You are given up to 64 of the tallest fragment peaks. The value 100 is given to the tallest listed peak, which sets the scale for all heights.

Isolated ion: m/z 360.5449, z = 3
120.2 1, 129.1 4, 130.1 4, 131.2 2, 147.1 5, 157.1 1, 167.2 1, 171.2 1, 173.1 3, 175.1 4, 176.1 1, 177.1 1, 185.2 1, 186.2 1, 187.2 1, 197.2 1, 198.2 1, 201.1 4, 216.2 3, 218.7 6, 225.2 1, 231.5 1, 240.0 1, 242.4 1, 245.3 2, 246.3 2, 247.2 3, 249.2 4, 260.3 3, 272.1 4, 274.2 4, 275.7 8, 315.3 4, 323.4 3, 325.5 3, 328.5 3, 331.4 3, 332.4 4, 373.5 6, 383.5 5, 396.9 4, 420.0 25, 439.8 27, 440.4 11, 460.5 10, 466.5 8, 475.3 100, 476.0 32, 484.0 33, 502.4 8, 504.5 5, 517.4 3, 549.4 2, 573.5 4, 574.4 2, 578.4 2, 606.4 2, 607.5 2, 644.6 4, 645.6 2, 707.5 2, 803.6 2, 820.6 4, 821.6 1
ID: LQH[Carbamidomethyl]AAELIK
Assignment confidence: 0.80
Other possibilities: [Carbamidomethyl]-LQHAAELIK (confidence 0.10)
From protein: Programmed cell death 6-interacting protein (PDCD6IP, Q8WUM4) | Protein positions: 277-285 | Organism: Homo sapiens | Observed mass: 1078.613 Da
Ion assignments, assuming the first:
m/z 147.1: y1
m/z 260.3: y2
m/z 373.5: y3
m/z 420.0: y7 2+
m/z 475.3: y8-H2O 2+ or y8-NH3 2+
m/z 484.0: y8 2+
m/z 502.4: y4
m/z 573.5: y5
m/z 574.4: y5 isotope
m/z 644.6: y6
m/z 645.6: y6 isotope
m/z 707.5: b6
m/z 820.6: b7
m/z 821.6: b7 isotope

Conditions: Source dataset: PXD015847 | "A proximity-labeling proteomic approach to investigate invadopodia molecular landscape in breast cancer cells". The sample analysed here came from Homo sapiens. BioID proximity biotinylation was used to map the in-cell neighbours of the invadopodia protein Tks5 in MDA-MB-231 breast cancer cells seeded on gelatin. Biotinylated proteins captured from cells expressing full-length Tks5-BirA*, PX-domain-deleted Tks5-BirA* (short form, not localized to invadopodia) or BirA* alone were compared by label-free quantification, with biological duplicates each injected three times. The peptides come from proteins digested with trypsin. Acquired on LTQ Orbitrap Velos. The fragment scans are low resolution (about ±0.5 m/z).